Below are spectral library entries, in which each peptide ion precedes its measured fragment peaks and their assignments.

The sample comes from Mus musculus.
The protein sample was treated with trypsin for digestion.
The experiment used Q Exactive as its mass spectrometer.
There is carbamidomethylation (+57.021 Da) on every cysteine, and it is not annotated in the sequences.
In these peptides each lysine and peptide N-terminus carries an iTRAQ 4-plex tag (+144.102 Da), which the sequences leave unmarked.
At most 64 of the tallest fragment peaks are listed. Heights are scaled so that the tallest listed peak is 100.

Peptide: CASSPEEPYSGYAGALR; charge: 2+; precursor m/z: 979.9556
136.0760 : 4 [imm(Y)] / 145.1090 : 20 [intact tag] / 158.0920 : 3 [y1-NH3] / 162.1350 : 2 / 175.1190 : 13 [y1]
178.2120 : 3 / 227.1020 : 5 / 230.1980 : 4 / 233.1280 : 5 / 258.1930 : 14
261.1230 : 4 / 271.1760 : 3 [y2-NH3] / 277.1450 : 21 [a1] / 291.2150 : 10 / 305.1400 : 30 [b1]
347.2350 : 6 / 348.1550 : 3 [internal-PYS] / 348.1820 : 7 [a2] / 348.2360 : 100 / 356.1440 : 9 [internal-PEE]
376.1770 : 9 [b2] / 405.2610 : 28 / 416.2620 : 4 [y4] / 435.2140 : 7 [a3] / 445.1980 : 14 [b3-H2O]
463.2090 : 10 [b3] / 463.2630 : 25 / 487.2990 : 4 [y5] / 490.3510 : 8 / 502.2190 : 2
514.2190 : 8 / 518.3460 : 12 / 522.2470 : 7 [a4] / 532.2310 : 17 [b4-H2O] / 540.2460 : 4
550.2400 : 10 [b4] / 568.2410 : 3 [internal-PYSGY] / 576.3470 : 15 / 611.2820 : 3 / 632.3700 : 5
633.3730 : 40 / 650.3620 : 3 [y6] / 690.3950 : 3 / 707.3800 : 6 [y7] / 708.4020 : 7
723.4150 : 20 / 767.3340 : 2 / 776.3350 : 4 [b6] / 794.4120 : 6 [y8] / 836.4990 : 3
905.3760 : 7 [b7] / 934.5940 : 3 / 957.4760 : 3 [y9] / 962.5920 : 13 / 1037.5020 : 4 [y10-NH3]
1054.5300 : 37 [y10] / 1183.5660 : 6 [y11] / 1312.6160 : 4 [y12] / 1409.6689 : 18 [y13] / 1496.7050 : 4 [y14]
1583.7300 : 4 [y15] / 1654.7620 : 3 [y16] / 1814.8090 : 5 / 1815.7900 : 4
Confidence in the match: 0.99